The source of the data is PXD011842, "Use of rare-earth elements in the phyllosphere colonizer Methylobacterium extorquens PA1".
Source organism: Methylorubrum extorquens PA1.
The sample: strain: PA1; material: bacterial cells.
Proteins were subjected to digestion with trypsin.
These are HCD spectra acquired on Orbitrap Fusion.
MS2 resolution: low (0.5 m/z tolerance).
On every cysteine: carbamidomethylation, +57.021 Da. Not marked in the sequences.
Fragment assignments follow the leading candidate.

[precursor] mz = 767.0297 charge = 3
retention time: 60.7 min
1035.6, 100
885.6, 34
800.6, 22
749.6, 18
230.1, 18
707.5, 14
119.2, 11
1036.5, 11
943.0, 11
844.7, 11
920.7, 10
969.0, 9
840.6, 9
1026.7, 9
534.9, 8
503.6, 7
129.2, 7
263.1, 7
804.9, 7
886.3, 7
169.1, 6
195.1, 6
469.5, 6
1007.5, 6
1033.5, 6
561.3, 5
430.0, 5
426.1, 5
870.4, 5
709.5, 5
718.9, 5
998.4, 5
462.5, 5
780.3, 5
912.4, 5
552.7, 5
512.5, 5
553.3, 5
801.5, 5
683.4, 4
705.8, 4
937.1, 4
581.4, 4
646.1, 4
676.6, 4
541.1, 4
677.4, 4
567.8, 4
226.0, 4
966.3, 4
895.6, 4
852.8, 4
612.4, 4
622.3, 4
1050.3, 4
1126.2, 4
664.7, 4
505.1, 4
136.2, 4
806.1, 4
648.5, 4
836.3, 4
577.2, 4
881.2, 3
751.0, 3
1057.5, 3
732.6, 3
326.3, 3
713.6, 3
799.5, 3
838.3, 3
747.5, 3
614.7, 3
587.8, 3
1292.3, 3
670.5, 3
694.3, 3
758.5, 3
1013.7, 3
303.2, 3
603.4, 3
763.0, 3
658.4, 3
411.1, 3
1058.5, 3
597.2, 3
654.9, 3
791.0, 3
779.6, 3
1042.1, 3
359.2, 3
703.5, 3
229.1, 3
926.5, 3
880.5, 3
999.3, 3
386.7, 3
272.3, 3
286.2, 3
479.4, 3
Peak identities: y5 = 577.2, y7 +TA = 749.6, y12^2 = 707.5, y13^2 +W = 800.6, y15^2 +GL = 885.6, y16^2 +D = 943.0, y18^2 +GQ = 1035.6, b2 +TQ = 230.1, b8 = 886.3, y18-H2O^2 = 1026.7
Plausible peptides:
- TQGQDGLWSEERYTATGFPR	0.99
Precursor error: +0.3 ppm
Intensity explained: 37%
Backbone bonds with an ion: 7 of 19
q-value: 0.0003
Taxon: Methylorubrum extorquens
Observed mass: 2298.067 Da